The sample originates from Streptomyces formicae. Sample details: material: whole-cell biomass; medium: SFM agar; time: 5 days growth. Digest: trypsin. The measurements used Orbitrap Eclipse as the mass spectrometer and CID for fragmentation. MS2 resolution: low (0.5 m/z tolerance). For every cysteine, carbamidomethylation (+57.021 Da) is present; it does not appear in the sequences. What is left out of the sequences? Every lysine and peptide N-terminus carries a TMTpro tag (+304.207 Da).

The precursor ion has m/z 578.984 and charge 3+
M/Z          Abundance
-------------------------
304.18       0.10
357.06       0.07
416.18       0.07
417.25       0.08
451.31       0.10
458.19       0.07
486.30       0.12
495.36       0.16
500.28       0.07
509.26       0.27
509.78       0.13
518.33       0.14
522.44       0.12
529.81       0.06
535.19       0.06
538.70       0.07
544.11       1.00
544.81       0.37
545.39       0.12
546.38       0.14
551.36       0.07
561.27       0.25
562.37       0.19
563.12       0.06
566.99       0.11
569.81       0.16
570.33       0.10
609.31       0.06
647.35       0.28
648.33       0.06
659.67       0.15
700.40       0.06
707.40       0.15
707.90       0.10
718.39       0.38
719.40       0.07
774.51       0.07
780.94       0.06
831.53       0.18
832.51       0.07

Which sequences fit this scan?
1. AVALDGWAETLER (almost certain)

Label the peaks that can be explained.
y6 (718.39), b8^2 (544.81), y5 (647.35), b7^2 (509.26), b6 (831.53), b11-18^2 (707.40), y4 (518.33), b3 (546.38), y2 (304.18), y3 (417.25), y9^2 (538.70), y6 iso1 (719.40), b5 (774.51), b6 iso1 (832.51), b6^2 (416.18), b9^2 (609.31), y9-18^2 (529.81), y5 iso1 (648.33), y6-18 (700.40), b12^2 (780.94)

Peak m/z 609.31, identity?
Ion b9^2 is the peak at m/z 609.31: the first 9 residues (AVALDGWAE), charge 2+.

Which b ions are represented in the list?
b3, b5, b6, b7, b8, b9 and b12.